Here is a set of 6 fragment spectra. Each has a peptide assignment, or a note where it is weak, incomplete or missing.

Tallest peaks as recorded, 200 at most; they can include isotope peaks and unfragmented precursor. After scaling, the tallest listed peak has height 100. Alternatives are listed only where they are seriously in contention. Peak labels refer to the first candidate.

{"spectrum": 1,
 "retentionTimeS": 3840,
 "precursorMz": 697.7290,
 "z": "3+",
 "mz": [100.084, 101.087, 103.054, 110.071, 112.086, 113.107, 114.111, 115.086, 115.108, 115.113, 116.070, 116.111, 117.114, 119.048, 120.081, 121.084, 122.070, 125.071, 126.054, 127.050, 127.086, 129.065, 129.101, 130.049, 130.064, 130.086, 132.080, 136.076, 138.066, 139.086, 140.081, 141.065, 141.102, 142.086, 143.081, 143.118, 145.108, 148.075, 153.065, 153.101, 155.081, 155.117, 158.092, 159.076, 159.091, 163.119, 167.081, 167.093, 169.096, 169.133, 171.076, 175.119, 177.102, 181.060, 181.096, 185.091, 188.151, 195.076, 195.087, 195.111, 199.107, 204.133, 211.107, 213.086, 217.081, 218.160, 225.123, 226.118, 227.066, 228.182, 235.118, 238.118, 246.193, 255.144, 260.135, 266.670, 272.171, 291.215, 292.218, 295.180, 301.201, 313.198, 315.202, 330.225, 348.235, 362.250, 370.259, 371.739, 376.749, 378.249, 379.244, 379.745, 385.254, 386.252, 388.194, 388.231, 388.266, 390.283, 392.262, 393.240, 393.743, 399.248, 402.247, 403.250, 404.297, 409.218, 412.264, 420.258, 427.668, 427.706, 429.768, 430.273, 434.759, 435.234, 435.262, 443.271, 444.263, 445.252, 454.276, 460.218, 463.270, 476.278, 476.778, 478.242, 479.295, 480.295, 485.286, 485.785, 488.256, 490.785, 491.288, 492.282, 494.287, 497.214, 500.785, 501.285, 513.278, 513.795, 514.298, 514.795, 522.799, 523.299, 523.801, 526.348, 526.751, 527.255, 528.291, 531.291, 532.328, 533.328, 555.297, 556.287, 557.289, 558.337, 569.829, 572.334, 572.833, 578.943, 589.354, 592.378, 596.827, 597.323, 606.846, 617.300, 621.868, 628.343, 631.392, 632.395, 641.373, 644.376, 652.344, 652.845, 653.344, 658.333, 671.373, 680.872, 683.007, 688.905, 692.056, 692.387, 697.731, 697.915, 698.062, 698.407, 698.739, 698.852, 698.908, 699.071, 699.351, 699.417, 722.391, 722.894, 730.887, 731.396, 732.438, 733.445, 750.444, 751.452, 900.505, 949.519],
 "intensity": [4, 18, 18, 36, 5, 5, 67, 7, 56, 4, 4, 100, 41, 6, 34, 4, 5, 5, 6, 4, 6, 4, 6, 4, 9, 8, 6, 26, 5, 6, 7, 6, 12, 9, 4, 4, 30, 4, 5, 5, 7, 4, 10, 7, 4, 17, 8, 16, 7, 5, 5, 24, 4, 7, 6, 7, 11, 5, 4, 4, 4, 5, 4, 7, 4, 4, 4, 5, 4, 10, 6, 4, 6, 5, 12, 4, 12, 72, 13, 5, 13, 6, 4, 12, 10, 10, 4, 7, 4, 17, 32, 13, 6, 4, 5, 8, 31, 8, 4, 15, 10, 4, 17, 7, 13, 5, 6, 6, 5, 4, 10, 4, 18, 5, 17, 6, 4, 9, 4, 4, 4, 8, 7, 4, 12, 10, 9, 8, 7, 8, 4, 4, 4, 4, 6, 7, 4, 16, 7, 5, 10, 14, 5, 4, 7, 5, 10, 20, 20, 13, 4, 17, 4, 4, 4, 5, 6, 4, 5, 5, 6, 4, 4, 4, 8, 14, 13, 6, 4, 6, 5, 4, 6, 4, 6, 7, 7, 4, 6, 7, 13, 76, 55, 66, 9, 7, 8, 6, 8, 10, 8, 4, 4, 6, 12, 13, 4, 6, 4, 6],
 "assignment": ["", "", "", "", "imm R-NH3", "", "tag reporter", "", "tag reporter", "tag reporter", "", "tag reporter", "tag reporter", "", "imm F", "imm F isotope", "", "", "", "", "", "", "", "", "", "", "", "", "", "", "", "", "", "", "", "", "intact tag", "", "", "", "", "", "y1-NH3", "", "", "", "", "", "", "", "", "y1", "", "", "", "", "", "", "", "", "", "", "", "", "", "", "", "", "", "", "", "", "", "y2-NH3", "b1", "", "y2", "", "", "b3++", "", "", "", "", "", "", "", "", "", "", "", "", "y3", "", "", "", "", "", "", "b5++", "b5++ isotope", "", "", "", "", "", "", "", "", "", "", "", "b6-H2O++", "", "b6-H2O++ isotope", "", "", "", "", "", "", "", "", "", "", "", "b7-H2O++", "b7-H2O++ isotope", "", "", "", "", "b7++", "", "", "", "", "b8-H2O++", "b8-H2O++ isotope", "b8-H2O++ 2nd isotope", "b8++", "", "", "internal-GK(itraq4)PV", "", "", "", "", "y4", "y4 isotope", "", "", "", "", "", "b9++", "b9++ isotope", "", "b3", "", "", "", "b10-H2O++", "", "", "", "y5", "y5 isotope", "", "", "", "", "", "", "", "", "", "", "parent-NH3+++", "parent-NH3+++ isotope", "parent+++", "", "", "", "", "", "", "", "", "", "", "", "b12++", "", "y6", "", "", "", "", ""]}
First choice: (itraq4)-N(deam)GK(itraq4)PVTTGVSETVFLPR
Confidence: 99%
Mods: an iTRAQ 4-plex tag on the N-terminus, deamidation on N1 and an iTRAQ 4-plex tag on K3
Calculated mass: 2090.1615 Da
Organism: Homo sapiens

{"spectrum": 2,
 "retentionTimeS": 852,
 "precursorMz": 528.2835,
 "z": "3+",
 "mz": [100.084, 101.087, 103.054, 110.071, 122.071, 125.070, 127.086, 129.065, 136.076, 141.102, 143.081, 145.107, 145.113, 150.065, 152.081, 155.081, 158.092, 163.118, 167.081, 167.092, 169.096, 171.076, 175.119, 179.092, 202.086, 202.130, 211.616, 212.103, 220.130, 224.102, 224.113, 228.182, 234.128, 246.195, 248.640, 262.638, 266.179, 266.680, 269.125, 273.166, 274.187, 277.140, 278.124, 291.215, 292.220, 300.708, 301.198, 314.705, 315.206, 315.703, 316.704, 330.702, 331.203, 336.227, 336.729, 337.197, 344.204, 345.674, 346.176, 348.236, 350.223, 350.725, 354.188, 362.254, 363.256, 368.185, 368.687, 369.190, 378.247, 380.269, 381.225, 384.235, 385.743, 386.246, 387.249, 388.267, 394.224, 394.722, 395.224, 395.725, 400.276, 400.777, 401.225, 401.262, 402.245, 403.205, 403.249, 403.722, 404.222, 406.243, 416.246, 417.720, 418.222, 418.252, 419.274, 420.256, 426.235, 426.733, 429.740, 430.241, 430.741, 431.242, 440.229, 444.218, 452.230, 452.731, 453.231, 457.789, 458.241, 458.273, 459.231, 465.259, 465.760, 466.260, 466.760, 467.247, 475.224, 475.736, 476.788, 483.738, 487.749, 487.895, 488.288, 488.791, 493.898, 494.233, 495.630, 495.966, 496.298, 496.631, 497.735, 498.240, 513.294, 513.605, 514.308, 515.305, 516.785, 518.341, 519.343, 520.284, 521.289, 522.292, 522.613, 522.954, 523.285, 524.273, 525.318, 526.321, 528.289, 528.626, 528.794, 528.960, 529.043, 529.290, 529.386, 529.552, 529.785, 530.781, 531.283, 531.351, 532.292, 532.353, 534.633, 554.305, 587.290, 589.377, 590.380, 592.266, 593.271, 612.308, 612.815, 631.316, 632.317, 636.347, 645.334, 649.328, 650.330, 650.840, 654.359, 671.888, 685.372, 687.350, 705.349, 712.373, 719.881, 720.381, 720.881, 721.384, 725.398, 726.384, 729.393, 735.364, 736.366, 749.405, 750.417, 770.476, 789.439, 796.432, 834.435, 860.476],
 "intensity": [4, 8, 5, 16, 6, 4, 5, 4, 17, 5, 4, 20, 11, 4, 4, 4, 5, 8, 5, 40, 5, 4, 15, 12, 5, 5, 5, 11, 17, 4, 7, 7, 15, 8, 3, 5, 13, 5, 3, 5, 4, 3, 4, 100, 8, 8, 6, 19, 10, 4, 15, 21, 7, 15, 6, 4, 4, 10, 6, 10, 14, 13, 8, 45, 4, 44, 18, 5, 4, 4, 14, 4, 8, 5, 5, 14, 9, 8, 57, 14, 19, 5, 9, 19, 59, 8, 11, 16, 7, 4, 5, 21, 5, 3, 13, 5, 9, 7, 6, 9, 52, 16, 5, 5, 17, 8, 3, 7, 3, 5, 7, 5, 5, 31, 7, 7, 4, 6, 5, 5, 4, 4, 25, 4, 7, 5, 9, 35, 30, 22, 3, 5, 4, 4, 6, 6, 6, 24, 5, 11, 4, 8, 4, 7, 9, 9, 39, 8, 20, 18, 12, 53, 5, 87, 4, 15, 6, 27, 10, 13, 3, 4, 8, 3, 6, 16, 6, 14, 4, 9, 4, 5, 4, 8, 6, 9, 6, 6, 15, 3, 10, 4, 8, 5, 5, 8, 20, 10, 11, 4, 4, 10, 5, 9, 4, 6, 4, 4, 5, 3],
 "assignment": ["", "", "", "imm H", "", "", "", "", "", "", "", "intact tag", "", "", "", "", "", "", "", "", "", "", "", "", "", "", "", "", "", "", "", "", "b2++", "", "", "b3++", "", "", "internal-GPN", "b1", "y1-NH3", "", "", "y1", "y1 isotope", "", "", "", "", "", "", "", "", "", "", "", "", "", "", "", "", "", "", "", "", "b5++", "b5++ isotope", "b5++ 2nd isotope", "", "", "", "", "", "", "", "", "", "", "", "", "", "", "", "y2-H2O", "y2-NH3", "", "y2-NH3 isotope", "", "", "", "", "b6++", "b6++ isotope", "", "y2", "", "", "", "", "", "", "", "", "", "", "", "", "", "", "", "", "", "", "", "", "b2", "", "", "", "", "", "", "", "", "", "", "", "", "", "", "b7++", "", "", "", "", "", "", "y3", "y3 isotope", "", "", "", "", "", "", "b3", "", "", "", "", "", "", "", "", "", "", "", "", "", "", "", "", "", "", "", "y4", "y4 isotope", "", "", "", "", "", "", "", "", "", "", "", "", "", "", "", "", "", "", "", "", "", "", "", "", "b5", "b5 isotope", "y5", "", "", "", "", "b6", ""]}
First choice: (itraq4)-QH(cam)GPNVC(cam)AVQK(itraq4)
Confidence: 75%

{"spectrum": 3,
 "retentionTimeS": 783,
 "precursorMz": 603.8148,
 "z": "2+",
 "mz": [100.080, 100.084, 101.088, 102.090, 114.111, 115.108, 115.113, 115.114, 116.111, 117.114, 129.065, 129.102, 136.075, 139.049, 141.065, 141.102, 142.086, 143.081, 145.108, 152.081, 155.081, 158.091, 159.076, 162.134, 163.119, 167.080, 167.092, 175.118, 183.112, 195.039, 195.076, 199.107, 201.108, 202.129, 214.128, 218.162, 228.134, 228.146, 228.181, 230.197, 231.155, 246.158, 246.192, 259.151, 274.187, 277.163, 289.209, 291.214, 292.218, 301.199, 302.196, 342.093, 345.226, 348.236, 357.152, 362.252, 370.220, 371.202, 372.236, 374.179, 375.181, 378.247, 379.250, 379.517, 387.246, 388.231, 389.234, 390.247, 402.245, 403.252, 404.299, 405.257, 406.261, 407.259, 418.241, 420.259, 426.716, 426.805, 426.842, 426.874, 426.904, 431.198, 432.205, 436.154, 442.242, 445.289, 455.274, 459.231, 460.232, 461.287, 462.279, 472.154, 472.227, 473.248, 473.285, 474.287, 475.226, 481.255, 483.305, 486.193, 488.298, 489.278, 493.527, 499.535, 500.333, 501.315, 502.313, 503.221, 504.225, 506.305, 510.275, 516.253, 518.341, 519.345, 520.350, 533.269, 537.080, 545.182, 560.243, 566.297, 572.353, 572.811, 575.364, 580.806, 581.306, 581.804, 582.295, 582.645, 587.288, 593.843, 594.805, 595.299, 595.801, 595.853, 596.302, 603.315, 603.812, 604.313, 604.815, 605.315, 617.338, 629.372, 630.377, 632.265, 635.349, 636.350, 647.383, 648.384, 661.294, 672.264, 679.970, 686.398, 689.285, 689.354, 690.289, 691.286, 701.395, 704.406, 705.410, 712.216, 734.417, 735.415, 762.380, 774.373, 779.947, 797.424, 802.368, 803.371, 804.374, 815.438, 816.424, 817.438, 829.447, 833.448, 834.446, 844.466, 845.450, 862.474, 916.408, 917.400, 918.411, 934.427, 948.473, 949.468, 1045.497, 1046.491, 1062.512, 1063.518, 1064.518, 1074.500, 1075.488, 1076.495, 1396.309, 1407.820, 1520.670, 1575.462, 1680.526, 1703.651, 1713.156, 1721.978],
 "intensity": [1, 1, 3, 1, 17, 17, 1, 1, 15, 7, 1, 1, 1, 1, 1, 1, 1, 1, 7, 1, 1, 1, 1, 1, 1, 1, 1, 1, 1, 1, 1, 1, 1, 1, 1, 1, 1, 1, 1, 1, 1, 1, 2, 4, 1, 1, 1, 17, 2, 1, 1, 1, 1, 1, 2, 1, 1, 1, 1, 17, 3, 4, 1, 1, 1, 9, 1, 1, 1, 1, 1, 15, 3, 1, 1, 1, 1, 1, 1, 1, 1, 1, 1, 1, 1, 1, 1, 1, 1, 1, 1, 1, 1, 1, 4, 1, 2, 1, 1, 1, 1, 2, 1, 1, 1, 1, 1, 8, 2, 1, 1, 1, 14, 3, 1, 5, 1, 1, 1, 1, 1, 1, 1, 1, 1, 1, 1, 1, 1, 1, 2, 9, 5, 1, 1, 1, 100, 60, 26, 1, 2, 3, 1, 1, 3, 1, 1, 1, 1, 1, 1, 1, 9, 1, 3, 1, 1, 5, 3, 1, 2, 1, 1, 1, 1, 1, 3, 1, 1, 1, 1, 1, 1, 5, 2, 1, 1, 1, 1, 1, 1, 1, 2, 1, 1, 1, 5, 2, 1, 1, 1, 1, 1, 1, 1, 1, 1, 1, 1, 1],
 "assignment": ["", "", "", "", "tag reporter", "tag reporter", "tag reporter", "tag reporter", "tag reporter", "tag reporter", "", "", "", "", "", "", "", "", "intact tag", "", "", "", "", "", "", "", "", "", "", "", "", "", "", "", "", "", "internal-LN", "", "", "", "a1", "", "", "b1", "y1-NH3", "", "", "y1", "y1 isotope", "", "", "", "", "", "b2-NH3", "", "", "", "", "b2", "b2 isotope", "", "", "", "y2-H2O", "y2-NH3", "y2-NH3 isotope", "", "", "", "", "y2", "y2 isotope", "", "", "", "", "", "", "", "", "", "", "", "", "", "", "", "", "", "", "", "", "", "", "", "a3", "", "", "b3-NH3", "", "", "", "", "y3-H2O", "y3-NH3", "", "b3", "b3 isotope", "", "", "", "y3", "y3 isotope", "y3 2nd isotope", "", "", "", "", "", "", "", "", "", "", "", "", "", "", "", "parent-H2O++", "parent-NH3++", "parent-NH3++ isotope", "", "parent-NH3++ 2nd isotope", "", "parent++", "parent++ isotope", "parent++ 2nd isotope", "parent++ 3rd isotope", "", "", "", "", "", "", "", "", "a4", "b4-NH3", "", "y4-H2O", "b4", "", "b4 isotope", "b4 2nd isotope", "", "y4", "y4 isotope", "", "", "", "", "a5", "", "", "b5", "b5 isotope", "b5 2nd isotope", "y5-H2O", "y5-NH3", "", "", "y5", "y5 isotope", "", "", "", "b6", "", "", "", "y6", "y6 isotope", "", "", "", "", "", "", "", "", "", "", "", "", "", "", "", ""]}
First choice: (itraq4)-NDEE(cam)LNK(itraq4)
Confidence: 70%
Not ruled out: (itraq4)-NDE(cam)ELNK(itraq4) (confidence 5%)
These differ only in where the modification sits.

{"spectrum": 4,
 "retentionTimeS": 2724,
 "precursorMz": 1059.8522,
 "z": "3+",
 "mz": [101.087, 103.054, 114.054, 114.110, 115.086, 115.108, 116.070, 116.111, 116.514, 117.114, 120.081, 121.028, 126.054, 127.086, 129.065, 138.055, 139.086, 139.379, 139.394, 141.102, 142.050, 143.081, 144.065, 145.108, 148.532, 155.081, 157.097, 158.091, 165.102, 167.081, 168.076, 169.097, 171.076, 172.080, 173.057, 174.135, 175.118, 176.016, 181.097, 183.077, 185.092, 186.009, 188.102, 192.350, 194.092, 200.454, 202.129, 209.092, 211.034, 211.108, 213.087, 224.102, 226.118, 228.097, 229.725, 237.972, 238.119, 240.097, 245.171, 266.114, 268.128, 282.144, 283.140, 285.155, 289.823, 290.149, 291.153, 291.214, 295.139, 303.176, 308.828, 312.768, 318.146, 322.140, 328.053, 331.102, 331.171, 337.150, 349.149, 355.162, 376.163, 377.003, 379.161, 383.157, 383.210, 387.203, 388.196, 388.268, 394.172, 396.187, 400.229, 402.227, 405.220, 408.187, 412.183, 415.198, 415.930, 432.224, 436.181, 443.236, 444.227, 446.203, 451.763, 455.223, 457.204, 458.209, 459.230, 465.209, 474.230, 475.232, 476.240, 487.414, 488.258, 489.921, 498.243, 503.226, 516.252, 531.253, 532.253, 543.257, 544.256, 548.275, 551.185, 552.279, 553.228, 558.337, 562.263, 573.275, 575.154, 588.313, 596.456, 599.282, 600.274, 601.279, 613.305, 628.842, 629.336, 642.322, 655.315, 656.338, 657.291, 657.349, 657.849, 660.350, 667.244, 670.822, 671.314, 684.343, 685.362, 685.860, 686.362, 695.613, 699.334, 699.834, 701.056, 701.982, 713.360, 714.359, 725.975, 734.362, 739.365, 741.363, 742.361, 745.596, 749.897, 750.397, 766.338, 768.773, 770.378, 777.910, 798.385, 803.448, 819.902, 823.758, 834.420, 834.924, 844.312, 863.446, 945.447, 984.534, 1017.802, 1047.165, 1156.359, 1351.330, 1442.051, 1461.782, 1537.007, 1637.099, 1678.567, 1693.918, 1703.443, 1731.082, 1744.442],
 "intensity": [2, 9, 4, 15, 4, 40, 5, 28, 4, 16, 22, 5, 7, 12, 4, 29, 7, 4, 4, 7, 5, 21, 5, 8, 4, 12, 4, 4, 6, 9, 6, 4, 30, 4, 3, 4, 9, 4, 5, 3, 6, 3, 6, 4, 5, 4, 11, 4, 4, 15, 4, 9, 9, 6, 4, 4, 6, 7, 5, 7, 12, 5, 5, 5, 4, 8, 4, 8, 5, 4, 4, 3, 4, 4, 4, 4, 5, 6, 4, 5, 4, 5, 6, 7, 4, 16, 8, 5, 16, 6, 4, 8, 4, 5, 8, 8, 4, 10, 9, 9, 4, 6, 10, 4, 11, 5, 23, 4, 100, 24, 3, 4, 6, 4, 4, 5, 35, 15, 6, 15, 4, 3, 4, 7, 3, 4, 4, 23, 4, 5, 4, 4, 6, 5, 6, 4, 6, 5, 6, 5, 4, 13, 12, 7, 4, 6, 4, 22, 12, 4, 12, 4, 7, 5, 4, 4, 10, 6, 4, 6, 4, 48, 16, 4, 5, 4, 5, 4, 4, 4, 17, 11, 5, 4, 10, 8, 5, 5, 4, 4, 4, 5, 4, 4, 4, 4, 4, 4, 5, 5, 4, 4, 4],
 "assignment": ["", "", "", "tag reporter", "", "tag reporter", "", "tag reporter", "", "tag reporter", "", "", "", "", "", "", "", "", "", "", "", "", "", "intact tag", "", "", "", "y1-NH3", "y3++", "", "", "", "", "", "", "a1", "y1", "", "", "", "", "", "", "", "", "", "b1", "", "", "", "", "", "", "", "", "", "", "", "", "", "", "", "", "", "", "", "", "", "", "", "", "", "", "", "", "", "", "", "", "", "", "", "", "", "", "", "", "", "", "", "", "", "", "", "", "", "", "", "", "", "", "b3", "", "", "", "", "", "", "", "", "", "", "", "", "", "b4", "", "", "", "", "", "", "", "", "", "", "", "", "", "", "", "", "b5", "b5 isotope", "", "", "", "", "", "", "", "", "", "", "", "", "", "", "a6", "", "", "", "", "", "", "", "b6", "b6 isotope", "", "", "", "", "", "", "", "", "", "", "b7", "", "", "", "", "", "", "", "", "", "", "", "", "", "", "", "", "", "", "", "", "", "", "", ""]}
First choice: (itraq4)-GDEGPIGHQ(deam)GPIGQEGAPGRPGSPGLPGMPGR
Confidence: 20%
Not ruled out: (itraq4)-GDEGPIGHQGPIGQEGAPGRPGSPGLPGMPGR selected as M+1 (confidence 15%); (itraq4)-GDEGPIGHQGPIGQ(deam)EGAPGRPGSPGLPGMPGR (confidence 15%)
Deamidation and a 13C precursor both add about 1 Da.

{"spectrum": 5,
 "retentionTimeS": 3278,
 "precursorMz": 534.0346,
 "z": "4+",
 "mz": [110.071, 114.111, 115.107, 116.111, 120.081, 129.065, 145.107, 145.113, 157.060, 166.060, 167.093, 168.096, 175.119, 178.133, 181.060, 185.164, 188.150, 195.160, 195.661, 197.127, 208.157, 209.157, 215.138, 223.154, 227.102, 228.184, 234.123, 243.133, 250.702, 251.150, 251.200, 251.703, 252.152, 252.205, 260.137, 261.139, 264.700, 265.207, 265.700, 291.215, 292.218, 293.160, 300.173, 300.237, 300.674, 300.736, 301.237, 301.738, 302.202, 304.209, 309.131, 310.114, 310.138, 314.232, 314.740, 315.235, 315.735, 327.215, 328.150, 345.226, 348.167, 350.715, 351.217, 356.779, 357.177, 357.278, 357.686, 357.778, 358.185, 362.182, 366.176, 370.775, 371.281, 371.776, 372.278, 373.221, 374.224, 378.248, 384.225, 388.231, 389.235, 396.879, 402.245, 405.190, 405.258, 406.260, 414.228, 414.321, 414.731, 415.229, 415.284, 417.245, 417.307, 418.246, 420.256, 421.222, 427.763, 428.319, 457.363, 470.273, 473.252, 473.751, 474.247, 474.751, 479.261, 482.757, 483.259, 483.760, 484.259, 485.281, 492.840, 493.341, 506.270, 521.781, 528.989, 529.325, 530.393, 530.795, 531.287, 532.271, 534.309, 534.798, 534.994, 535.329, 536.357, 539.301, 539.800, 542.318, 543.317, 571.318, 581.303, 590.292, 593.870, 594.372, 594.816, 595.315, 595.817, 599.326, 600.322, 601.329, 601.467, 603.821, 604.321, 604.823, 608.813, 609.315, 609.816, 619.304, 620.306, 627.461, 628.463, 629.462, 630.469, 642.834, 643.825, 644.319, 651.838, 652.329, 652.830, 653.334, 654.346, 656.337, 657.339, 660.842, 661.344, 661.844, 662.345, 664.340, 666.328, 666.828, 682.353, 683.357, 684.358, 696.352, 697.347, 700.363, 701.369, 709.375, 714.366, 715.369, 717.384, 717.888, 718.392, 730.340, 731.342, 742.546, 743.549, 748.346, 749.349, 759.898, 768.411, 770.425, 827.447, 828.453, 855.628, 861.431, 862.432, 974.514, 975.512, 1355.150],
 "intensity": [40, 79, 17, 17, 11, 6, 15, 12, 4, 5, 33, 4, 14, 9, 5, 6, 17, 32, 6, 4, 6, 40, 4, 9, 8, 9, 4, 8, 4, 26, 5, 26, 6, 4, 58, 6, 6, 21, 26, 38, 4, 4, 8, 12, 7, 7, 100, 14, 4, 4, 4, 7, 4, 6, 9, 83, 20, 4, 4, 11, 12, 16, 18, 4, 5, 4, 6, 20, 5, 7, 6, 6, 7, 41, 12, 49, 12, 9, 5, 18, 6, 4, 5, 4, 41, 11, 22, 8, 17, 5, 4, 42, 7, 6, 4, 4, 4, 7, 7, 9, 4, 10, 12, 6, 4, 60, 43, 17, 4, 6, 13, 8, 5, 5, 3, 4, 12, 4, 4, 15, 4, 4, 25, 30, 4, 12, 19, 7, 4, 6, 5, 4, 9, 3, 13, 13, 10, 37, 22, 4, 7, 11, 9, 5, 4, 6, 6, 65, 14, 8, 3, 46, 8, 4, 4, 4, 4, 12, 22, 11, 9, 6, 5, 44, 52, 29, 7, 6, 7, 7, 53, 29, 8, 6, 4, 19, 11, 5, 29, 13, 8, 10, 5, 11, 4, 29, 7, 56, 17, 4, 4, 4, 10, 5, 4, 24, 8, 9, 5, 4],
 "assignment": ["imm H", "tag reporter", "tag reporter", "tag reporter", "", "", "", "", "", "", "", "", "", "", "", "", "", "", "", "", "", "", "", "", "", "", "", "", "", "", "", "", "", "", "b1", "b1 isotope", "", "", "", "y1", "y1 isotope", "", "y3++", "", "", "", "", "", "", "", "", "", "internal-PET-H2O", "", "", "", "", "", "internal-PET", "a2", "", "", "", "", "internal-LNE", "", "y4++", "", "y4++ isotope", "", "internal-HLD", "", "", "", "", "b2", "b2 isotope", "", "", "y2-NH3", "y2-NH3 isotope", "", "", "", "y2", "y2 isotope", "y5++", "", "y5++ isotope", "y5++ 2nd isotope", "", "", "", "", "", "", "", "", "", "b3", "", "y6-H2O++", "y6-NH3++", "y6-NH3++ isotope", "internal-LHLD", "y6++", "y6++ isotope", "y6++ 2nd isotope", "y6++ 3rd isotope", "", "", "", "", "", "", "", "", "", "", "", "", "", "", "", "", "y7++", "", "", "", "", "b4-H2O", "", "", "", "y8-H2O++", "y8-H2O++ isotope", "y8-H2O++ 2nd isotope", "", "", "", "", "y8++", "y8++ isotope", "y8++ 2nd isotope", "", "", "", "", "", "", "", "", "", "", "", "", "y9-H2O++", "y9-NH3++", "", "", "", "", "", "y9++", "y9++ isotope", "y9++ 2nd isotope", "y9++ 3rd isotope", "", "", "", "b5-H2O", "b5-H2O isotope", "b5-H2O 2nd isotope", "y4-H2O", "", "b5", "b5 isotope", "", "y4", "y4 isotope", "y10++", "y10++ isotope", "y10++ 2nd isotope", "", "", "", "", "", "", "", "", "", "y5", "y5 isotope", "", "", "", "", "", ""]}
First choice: (itraq4)-DLPETLNELHLDH(cam)NK(itraq4)
Confidence: 65%
Not ruled out: (itraq4)-DLPETLNELHLD(cam)HNK(itraq4) (confidence 10%)
These differ only in where the modification sits.

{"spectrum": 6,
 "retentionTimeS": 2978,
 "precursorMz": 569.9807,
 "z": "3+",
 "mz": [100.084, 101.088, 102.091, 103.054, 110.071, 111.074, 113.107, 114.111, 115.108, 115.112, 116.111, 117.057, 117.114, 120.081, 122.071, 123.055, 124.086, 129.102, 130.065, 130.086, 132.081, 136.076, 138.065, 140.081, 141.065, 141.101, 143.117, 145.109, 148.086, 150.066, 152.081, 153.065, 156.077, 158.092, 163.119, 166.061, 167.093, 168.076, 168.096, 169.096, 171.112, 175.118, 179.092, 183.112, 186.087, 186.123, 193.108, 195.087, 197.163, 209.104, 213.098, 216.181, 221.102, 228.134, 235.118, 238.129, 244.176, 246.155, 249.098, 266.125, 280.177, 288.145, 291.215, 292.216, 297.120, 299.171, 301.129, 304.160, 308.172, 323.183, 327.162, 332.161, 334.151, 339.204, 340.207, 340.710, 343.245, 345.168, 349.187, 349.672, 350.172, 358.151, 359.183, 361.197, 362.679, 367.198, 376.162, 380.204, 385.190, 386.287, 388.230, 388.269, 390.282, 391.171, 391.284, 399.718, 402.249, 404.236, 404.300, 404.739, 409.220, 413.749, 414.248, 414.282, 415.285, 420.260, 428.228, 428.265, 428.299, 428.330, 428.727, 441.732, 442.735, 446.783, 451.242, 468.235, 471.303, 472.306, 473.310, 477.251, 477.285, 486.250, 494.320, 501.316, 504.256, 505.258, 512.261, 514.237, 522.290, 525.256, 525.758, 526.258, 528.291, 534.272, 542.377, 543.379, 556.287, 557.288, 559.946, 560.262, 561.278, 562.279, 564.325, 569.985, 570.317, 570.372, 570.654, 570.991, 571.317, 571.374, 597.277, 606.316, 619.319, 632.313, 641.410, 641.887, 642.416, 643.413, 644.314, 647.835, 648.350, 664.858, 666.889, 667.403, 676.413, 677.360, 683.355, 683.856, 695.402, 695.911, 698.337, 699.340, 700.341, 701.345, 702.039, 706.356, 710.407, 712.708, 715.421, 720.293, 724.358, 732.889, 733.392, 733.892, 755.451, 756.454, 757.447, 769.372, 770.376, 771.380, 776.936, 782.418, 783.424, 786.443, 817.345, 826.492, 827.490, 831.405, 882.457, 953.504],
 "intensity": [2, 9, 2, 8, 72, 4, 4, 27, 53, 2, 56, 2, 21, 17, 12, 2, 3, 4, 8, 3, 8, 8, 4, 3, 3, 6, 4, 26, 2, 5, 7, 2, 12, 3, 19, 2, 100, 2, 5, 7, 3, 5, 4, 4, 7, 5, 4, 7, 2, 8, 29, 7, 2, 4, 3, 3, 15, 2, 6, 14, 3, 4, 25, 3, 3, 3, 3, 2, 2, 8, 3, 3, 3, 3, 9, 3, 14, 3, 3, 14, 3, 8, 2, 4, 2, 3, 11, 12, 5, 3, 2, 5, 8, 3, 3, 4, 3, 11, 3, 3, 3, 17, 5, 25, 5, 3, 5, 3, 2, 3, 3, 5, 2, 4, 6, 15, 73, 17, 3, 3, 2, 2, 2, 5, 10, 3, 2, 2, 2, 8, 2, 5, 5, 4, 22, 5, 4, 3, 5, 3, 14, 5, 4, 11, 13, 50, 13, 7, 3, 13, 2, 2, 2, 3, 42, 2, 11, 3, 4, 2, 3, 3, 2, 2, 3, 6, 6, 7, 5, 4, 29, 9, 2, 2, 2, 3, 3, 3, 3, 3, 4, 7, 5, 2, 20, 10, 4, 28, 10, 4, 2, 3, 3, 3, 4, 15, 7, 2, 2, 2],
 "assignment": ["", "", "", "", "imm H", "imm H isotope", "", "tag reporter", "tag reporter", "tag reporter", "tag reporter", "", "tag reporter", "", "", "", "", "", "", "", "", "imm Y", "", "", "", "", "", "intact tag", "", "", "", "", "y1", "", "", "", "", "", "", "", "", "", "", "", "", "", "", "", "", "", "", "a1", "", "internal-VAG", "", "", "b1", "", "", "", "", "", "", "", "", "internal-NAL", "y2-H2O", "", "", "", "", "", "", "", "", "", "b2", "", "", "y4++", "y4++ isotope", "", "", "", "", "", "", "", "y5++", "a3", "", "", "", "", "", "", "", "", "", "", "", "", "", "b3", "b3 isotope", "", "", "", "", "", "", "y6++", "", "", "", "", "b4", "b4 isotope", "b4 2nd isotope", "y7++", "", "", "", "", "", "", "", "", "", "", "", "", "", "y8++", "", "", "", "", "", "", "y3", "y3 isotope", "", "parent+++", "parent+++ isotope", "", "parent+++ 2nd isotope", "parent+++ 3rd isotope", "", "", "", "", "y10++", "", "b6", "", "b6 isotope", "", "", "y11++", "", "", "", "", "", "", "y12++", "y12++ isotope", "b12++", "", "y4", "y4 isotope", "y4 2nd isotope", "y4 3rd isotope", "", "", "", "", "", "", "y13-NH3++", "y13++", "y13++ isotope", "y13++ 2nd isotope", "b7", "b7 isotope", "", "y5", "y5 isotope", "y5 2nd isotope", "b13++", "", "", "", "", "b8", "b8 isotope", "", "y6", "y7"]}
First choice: (itraq4)-VVAGVANALAHK(glut)YH
Confidence: 90%
Mods: an iTRAQ 4-plex tag on the N-terminus and glutarylation on K12
Calculated mass: 1706.9226 Da

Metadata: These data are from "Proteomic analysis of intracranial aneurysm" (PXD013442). Sample: Homo sapiens. Experimental condition: material: brain vessel tissue; groups in itraq mix: control and three intracranial aneurysm subgroups (pooled). The digesting enzyme was trypsin. Acquired on LTQ Orbitrap with HCD.